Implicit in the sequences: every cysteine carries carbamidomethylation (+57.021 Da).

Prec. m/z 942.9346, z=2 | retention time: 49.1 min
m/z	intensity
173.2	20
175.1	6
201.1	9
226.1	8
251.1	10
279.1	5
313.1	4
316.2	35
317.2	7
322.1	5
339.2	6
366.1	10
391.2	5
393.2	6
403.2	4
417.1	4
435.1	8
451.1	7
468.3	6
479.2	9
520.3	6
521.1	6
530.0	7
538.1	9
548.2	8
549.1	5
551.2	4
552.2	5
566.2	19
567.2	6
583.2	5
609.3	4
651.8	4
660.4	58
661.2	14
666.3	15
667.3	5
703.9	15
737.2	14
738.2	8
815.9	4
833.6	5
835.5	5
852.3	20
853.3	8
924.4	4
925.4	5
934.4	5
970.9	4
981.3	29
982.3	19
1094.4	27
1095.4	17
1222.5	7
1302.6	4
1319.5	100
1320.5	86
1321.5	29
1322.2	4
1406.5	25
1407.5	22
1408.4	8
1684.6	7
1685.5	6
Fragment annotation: 175.1 y1; 322.1 y2; 393.2 y3; 609.3 y5; 666.3 y6; 737.2 y7; 852.3 y8; 981.3 y9; 1094.4 y10; 1222.5 y11; 1319.5 y12; 660.4 y12^2; 1406.5 y13; 703.9 y13^2; 1684.6 y15; 201.1 b2; 316.2 b3; 479.2 b4; 566.2 b5; 1302.6 y12-NH3; 548.2 b5-H2O; 173.2 a2; 451.1 a4; 538.1 a5; 567.2 b5 M+1; 667.3 y6 M+1; 738.2 y7 M+1; 853.3 y8 M+1; 982.3 y9 M+1; 1095.4 y10 M+1; 1320.5 y12 M+1; 1407.5 y13 M+1; 1685.5 y15 M+1
Best hit: SIDYSPQLEDAGSEAFR
Reliability: secure
Precursor mass error: +0.5 ppm | Explained intensity: 75% | Backbone bonds with an ion: 14 of 16 | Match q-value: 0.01 | Residues the ladder does not order: S1-I2, S13-E14

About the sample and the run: Organism: Sus scrofa domesticus. Experimental condition: material: articular cartilage explant; medium: SILAC DMEM with 10% dialyzed FBS, heavy arginine and lysine. Digestion was done with trypsin. Spectra were acquired by HCD fragmentation; the instrument was Orbitrap Fusion Lumos. Expect fragment mass errors of up to 0.5 m/z.